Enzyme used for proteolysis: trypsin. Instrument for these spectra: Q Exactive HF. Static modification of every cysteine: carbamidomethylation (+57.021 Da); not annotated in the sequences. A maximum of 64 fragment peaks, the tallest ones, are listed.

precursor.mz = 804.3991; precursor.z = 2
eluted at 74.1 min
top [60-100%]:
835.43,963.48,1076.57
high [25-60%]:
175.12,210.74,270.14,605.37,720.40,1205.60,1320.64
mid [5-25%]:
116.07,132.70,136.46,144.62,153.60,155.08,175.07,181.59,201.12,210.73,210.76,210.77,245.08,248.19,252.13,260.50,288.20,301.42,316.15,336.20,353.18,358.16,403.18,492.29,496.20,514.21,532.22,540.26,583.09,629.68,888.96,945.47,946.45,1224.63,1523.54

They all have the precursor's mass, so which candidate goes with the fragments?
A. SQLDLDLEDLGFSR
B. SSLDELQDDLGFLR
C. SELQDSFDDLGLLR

Candidate B: SSLDELQDDLGFLR. The b and y ions that match come to 1 for A, 13 for B and 2 for C.

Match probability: 99%
Fragment ions: 175.12 = y1, 288.20 = y2, 492.29 = y4, 605.37 = y5, 720.40 = y6, 835.43 = y7, 963.48 = y8, 1076.57 = y9, 1205.60 = y10, 1320.64 = y11, 175.07 = b2, 403.18 = b4, 532.22 = b5, 945.47 = y8-H2O, 946.45 = y8-NH3, 270.14 = b3-H2O, 514.21 = b5-H2O, 201.12 = internal SL, 245.08 = internal DE, 316.15 = internal SLD, 358.16 = internal LDE